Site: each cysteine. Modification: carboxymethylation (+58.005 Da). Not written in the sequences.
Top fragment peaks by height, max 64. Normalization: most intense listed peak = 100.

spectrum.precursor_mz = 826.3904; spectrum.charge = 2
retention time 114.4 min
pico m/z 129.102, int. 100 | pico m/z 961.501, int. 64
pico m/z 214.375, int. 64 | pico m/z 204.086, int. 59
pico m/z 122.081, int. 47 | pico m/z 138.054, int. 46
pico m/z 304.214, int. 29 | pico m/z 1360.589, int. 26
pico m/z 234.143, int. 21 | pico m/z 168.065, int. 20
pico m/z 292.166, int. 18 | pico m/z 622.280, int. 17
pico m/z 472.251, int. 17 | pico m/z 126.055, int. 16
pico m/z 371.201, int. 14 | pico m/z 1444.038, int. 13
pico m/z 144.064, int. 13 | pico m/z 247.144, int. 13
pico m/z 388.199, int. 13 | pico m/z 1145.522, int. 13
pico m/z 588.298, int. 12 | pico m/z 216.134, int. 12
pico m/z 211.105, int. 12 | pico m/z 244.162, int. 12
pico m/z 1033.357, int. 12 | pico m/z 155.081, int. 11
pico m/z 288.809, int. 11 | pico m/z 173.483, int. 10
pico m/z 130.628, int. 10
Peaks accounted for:
y2	234.143
y3	371.201
y4	472.251
y10	1145.522
y12	1360.589
b2	292.166
b5	622.280
y1-H2O	129.102
y2-H2O	216.134
b3-H2O	388.199
Sequence: KYNTDCVQGLTHSK
Confidence in the match: 90%
Mods: only the fixed ones; Chemical formula: C69H110N20O25S; Share of listed intensity explained: 35%; Cleavages seen: 6 of 13; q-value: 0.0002; Precursor neutral mass: 1650.766 Da; Residues the ladder does not order: K1-Y2, N3-T4, C6-L10, S13-K14

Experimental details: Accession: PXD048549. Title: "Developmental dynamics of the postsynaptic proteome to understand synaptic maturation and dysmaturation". The study's record names Callithrix jacchus and Mus musculus. The sample was digested using trypsin. Peptides were fragmented with HCD and the spectra were recorded on Q Exactive HF-X.